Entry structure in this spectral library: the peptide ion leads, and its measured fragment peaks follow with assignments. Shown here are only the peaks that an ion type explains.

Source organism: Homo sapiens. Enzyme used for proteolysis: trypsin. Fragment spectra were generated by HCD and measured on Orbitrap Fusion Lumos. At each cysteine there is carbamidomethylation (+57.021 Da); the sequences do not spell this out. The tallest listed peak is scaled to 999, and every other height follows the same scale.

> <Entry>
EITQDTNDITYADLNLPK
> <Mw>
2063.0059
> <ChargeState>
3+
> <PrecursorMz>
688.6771
m/e,RA,Annotation
215.138,297,a2
230.112,86,TQ internal
237.122,181,TY-CO internal
243.133,160,b2
244.164,399,y2
265.116,110,TY internal
326.169,178,b3-H2O
467.252,169,y8++
471.290,144,y4
584.373,154,y5
670.302,97,b6-H2O
699.400,577,y6
753.407,83,y7-NH3
770.436,808,y7
899.368,220,b8-H2O
917.378,637,b8
933.498,729,y8
1030.463,80,b9
1034.545,999,y9
1113.495,162,b10-H2O
1131.517,128,b10
$$$$
Probability correct: 99%

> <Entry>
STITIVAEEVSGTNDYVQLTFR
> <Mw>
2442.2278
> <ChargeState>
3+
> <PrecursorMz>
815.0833
m/e,RA,Annotation
175.117,180,y1
215.137,251,TI internal
229.117,176,EV internal
284.157,253,b3-H2O
385.205,503,b4-H2O
403.216,277,b4
423.234,436,y3
429.192,319,VAEE internal
498.289,369,b5-H2O
536.314,566,y4
664.374,999,y5
763.441,701,y6
806.383,190,y14-NH3++
926.500,474,y7
1041.532,490,y8
1155.574,496,y9
1256.615,271,y10
1313.640,323,y11
1314.643,450,y11 isotope
1400.672,847,y12
$$$$
Probability correct: 99%